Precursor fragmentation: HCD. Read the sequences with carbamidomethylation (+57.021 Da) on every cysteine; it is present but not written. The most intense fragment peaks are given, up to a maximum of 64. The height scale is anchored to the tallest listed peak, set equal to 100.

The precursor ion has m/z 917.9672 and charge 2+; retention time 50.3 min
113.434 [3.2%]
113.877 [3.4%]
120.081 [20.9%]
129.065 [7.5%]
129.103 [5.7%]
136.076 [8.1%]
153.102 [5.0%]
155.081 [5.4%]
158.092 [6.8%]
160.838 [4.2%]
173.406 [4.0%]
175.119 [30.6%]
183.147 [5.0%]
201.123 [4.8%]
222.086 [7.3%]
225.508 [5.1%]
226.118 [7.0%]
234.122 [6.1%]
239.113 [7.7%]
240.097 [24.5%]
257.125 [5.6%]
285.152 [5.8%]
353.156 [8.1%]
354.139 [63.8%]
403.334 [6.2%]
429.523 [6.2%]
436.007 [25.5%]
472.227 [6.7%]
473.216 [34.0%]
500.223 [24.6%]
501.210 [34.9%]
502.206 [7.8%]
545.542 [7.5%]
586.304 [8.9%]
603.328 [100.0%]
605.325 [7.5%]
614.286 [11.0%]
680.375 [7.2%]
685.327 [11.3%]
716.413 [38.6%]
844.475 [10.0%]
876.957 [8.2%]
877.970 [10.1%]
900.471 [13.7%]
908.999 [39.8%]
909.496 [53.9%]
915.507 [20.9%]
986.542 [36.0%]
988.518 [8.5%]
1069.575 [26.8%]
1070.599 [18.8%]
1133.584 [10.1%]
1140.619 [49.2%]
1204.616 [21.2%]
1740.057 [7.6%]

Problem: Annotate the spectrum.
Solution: 175.119 = y1 +R; 603.328 = y5; 716.413 = y6 +L; 844.475 = y7 +Q; 915.507 = y8 +A; 986.542 = y9 +A; 1133.584 = y10 +M(ox); 1204.616 = y11 +A; 257.125 = b2 +QQ; 158.092 = y1-NH3; 586.304 = y5-NH3; 1069.575 = y10-CH4SO; 1140.619 = y11-CH4SO; 239.113 = b2-H2O; 240.097 = b2-NH3; 353.156 = b3-H2O; 354.139 = b3-NH3; 500.223 = b4-H2O; 501.210 = b4-NH3; 685.327 = b6-NH3; 201.123 = internal SI; 120.081 = F immonium

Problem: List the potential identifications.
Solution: QQNFLAM(ox)AAQLPMSIR
ID confidence: very high, 99%

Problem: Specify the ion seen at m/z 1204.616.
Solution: m/z 1204.616: y11, the last 11 residues (AMAAQLPMSIR), charge 1+.

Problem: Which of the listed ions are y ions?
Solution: y1, y5, y6, y7, y8, y9, y10 and y11.

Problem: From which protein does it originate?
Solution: AT-rich interactive domain-containing protein 3A (ARID3A, Q99856), residues 479 to 494.